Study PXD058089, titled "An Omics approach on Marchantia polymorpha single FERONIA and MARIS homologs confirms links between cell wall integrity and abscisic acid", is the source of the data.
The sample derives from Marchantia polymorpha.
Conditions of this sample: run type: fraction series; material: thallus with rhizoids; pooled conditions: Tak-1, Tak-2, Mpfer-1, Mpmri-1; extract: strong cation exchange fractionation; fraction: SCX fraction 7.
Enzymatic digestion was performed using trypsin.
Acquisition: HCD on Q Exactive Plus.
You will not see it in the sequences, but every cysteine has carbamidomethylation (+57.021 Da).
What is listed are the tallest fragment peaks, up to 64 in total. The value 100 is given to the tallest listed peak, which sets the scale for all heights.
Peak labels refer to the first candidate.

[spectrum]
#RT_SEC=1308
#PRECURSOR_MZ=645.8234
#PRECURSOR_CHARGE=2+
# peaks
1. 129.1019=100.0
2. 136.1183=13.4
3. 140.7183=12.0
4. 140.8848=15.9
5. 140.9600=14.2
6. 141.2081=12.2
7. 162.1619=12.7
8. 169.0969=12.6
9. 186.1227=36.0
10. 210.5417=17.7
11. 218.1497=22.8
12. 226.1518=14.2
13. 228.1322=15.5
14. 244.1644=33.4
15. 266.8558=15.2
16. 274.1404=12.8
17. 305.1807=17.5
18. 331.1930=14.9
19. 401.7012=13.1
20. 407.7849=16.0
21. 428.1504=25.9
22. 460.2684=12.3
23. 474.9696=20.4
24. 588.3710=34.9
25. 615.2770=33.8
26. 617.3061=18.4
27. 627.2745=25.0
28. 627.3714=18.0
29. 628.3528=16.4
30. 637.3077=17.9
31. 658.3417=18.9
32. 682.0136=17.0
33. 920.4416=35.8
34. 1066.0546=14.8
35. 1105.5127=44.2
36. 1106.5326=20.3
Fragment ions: 244.1644 (y2); 331.1930 (y3); 658.3417 (y6); 920.4416 (y8); 1105.5127 (y10); 617.3061 (y11 2+); 186.1227 (b2); 129.1019 (y1-H2O); 226.1518 (y2-H2O); 169.0969 (b2-NH3); 615.2770 (b6-H2O); 637.3077 (precursor-NH3 2+)
Potential peptides:
1. GKGQFDVNNSPK | high, 99%
Modified residues: none; Chemical formula: C55H87N17O19; Matched intensity: 48%; Backbone bonds with an ion: 6 of 11; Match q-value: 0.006; Organism: Marchantia polymorpha; Precursor neutral mass: 1289.632 Da